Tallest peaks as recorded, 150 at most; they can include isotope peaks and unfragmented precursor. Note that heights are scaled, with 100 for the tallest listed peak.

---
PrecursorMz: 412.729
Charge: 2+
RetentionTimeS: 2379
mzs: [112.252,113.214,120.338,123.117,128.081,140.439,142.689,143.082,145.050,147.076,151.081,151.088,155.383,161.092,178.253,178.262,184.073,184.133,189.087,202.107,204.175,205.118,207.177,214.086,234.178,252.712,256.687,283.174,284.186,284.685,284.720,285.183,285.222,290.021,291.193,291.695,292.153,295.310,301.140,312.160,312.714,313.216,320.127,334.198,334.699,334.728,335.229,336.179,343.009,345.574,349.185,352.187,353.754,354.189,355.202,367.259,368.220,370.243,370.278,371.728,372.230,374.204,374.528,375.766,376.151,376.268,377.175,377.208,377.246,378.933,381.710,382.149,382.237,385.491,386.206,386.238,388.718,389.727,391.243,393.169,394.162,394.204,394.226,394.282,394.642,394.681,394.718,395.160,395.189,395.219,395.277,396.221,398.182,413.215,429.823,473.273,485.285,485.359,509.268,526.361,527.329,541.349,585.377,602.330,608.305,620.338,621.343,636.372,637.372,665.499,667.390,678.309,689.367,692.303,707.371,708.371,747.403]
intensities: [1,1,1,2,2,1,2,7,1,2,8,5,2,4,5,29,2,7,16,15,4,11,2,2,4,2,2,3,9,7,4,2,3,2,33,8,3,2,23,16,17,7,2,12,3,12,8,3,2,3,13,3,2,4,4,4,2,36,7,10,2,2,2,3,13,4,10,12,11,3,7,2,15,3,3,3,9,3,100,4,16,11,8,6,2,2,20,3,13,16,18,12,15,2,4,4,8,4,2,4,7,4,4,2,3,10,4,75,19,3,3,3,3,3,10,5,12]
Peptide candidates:
1. STGKVFSV [confident, 98%]
Molecular formula: C37H61N9O12 | Monoisotopic mass: 823.4440 Da | Bond coverage: 5 of 7 | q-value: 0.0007 | Protein match: Iron-responsive element-binding protein 2 (IREB2, P48200) | Position in protein: 929-936 | Observed mass: 823.443 Da
What each peak is: 161.092: a2; 189.087: b2; 205.118: y2; 352.187: y3; 354.189: b7++; 374.204: b4; 473.273: b5; 602.330: b6-H2O; 620.338: b6; 621.343: b6 M+1; 636.372: y6; 637.372: y6 M+1; 689.367: b7-H2O; 707.371: b7; 708.371: b7 M+1

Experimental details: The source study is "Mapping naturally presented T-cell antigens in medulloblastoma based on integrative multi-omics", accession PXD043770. The biological material was derived from Homo sapiens. Experimental condition: material: brain tumor tissue; clinical group: medulloblastoma; extract: HLA class I immunoprecipitation (W6/32). The peptides went into the measurement without being digested by a protease. MS/MS on Orbitrap Fusion Lumos, fragmentation by CID.